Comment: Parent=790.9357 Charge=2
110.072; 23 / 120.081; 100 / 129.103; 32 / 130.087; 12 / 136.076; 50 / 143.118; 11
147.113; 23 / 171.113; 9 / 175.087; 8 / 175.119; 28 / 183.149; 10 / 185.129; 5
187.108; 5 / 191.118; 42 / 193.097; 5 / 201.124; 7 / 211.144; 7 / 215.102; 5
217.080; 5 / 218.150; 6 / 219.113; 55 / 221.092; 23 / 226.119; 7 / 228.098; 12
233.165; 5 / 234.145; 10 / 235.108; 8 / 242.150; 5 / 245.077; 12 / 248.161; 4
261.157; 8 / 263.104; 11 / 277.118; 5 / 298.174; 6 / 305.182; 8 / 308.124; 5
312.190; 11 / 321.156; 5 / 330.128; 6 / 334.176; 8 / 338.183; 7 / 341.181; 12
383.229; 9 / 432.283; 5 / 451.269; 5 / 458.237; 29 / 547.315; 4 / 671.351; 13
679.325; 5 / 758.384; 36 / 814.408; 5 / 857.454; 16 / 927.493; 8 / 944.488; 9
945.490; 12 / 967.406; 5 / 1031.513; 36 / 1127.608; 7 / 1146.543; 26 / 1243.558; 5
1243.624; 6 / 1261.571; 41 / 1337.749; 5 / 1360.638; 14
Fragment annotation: 175.119 = y1; 226.119 = b2-H2O; 341.181 = b3; 458.237 = y4; 814.408 = y7; 927.493 = y8; 1127.608 = y10; 1337.749 = y12
Peptide: DKPLSILQLDPADR [90%]
Mods: none | Calculated mass: 1579.8570 Da | Precursor mass error: -0.1 ppm | Matched intensity: 11% | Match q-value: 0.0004 | Precursor neutral mass: 1579.857 Da | Residues the ladder does not order: D1-K2, S5-I6, Q8-D10, P11-D13

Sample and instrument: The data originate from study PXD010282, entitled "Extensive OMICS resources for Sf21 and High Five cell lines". Species in the dataset: Spodoptera frugiperda and Trichoplusia ni. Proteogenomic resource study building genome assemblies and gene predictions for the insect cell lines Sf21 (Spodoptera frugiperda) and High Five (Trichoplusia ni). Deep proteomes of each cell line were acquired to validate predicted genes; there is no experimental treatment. Experimental condition: strain: Sf21; material: cells; extract: tryptic peptides, high pH reversed-phase prefractionated; method: MaxQuant Andromeda peak list, HCD FTMS. Enzymatic digestion was performed using trypsin. The peak lists were processed by MaxQuant, which moves fragments of known charge to their 1+ m/z.